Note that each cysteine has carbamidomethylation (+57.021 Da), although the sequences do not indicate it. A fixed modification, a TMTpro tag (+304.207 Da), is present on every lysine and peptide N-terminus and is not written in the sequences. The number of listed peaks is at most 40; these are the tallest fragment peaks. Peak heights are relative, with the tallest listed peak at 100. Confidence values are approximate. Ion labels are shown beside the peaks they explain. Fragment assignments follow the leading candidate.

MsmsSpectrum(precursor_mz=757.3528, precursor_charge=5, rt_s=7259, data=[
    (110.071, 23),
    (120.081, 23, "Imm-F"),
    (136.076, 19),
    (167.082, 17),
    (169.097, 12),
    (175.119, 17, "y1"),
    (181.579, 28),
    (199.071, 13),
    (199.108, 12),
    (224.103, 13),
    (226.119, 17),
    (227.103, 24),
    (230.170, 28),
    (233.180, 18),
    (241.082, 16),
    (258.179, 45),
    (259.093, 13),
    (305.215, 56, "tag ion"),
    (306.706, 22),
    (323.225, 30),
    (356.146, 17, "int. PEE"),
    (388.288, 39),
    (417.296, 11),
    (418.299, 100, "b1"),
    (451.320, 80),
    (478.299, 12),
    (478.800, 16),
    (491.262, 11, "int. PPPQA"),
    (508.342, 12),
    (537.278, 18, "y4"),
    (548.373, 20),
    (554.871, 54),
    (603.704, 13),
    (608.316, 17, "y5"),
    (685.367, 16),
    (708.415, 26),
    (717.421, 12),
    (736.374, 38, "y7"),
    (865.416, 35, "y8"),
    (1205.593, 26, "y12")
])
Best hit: LPPPPPQAPPEEENES(ph)EPEEPSGVEGAAFQSR
Assignment confidence: 55%

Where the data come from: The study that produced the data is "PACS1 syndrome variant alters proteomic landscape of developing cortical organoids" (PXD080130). This one is from Homo sapiens. The sample: material: cortical organoids. Proteolysis was carried out with trypsin. Fragmentation: HCD; instrument: Orbitrap Fusion Lumos.